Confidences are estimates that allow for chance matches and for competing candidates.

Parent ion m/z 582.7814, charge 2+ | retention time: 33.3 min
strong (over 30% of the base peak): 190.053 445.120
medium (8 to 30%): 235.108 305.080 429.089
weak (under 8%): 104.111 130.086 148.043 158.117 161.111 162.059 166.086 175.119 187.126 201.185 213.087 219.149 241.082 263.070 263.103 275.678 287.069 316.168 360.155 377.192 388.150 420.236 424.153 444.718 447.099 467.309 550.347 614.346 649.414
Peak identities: 175.119 -> y1, 190.053 -> b1, 360.155 -> b3, 162.059 -> a1
Sequence: [Acetyl]-M[Oxidation]AVAAM[Oxidation]AGRGR 0.90
Chemical formula: C45H81N17O15S2; Precursor error: -4.9 ppm; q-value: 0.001

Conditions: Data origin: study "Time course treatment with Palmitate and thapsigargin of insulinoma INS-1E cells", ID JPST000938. The material is from Rattus rattus. Sample details: material: INS-1E insulinoma cells; strain: INS-1E. Digestion was done with trypsin. Fragment spectra were generated by HCD and measured on LTQ Orbitrap Velos.